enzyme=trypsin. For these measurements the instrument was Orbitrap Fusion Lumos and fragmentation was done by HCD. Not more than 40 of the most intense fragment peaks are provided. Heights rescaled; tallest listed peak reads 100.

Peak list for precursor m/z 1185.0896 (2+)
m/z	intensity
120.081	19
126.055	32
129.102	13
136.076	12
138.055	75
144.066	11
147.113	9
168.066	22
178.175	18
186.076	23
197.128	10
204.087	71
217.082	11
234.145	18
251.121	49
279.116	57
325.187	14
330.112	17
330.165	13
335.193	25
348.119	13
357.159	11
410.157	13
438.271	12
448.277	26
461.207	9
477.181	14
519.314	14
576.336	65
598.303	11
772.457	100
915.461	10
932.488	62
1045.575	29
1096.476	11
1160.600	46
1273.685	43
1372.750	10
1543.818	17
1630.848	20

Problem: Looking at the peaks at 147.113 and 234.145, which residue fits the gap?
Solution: Taking the difference yields 87.032, in agreement with serine (S), residue mass 87.032.

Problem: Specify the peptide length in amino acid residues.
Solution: Residue count: 22.

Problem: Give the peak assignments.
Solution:
120.081 Imm-F
129.102 y1-H2O
147.113 y1
197.128 int. PV
217.082 int. SE
234.145 y2
251.121 a2
279.116 b2
325.187 int. PVGA
330.165 int. SEL
335.193 y3
357.159 int. C[Carbamidomethyl]PV
410.157 b3
438.271 int. PVGAL
448.277 y4
461.207 int. MSEL
519.314 y5
576.336 y6
772.457 y8
915.461 y9-NH3
932.488 y9
1045.575 y10
1096.476 b10
1160.600 y11
1273.685 y12
1372.750 y13
1543.818 y15
1630.848 y16

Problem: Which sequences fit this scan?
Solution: MFMSELSGNVIDIC[Carbamidomethyl]PVGALTSK (99%)